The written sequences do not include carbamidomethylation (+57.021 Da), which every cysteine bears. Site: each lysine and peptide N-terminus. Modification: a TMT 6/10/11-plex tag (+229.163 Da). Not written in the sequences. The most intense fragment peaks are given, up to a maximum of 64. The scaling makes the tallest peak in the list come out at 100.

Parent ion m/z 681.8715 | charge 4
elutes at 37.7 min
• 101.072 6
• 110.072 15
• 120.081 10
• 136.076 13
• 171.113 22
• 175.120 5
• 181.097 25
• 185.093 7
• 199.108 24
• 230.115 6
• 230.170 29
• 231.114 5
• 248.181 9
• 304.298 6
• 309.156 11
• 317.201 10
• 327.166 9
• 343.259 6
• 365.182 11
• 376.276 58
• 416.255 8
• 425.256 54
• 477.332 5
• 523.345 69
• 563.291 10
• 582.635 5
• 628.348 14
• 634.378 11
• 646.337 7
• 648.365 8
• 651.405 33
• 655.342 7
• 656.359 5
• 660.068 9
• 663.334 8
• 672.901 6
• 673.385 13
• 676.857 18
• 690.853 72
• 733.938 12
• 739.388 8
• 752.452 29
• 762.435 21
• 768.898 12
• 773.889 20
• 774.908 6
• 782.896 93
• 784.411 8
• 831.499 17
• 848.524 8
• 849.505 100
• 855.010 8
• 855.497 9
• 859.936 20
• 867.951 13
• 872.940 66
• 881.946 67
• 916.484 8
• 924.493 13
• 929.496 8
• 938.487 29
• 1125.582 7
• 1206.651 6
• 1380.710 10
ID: EASRPPEEPSAPSPTLPTQFK
Conf.: very high, 99%
PTMs: only the fixed ones | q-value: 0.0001 | Protein match: Wolf-Hirschhorn syndrome candidate 2 (Human) (Nelfa, Q5U2N1) | Residues: 351-371 | Residues whose order the peaks leave open: E1-R4, P9-A11, P12-S13, P14-T15
Peak assignments: 376.276: y1 | 523.345: y2 | 651.405: y3 | 752.452: y4 | 849.505: y5 | 425.256: y5 2+ | 929.496: y15 2+ | 673.385: b4 | 1125.582: b8 | 563.291: b8 2+ | 1380.710: b11 | 690.853: b11 2+ | 782.896: b13 2+ | 881.946: b15 2+ | 938.487: b16 2+ | 634.378: y3-NH3 | 831.499: y5-H2O | 416.255: y5-H2O 2+ | 656.359: b4-NH3 | 773.889: b13-H2O 2+ | 872.940: b15-H2O 2+ | 171.113: int PT-CO | 181.097: int PT-H2O | 185.093: int PS | 199.108: int PT | 230.115: int TQ | 309.156: int PTQ-H2O | 327.166: int PTQ | 101.072: immonium Q | 120.081: immonium F | 230.170: whole tag

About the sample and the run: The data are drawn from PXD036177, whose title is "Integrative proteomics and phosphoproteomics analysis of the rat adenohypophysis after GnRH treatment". The sample derives from Rattus norvegicus. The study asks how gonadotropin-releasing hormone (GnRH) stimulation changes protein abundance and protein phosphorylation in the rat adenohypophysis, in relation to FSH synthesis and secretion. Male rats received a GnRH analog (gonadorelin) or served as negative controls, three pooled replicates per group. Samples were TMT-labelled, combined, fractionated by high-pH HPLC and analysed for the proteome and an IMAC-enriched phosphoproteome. Conditions of this sample: material: adenohypophysis; multiplexed conditions: negative control and GnRH (gonadorelin) treated. Proteins were digested with trypsin. How were the spectra acquired? On Q Exactive HF, using HCD.